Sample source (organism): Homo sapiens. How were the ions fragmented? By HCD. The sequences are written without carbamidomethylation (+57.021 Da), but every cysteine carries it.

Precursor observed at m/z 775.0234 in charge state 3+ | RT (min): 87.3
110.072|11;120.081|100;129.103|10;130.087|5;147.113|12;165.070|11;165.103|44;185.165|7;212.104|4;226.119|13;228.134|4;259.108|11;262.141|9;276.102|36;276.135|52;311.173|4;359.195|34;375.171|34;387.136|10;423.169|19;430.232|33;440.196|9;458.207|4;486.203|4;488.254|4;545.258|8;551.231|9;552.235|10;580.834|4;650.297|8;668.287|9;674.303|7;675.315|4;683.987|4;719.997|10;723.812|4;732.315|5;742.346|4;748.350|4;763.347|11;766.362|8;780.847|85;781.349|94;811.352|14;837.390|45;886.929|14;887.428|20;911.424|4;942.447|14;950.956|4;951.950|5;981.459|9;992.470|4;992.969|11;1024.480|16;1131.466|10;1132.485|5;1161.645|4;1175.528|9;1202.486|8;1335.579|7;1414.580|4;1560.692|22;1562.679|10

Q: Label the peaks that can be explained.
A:
147.113: y1 +K
262.141: y2 +D
359.195: y3 +P
430.232: y4 +A
545.258: y5 +D
674.303: y6 +E
811.352: y7 +H
981.459: y9 +AV
1175.528: y11 +GH
1335.579: y12 +C
668.287: y12²⁺
732.315: y13²⁺ +Q
1560.692: y14 +P
780.847: y14²⁺
837.390: y15²⁺ +L
886.929: y16²⁺ +V
950.956: y17²⁺ +Q
1024.480: y18²⁺ +M[Oxidation]
276.135: b2 +FQ
423.169: b3 +M[Oxidation]
551.231: b4 +Q
650.297: b5 +V
129.103: y1-H2O
130.087: y1-NH3
723.812: y13-NH3²⁺
942.447: y17-NH3²⁺
992.470: y18-CH4SO²⁺
259.108: b2-NH3
748.350: b13-NH3²⁺
226.119: int(PQ)
228.134: int(QV)
276.102: int(QM[Oxidation])
375.171: int(M[Oxidation]QV)
488.254: int(M[Oxidation]QVL)
110.072: immonium H
120.081: immonium F
781.349: y14²⁺+i
887.428: y16²⁺+i

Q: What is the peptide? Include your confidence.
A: FQM[Oxidation]QVLPQCGHAVHEDAPDK (0.99)

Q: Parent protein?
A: Protein phosphatase methylesterase 1 (PPME1, Q9Y570), residues 339 to 358.

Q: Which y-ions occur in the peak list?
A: y1, y2, y3, y4, y5, y6, y7, y9, y11, y12, y13, y14, y15, y16, y17 and y18.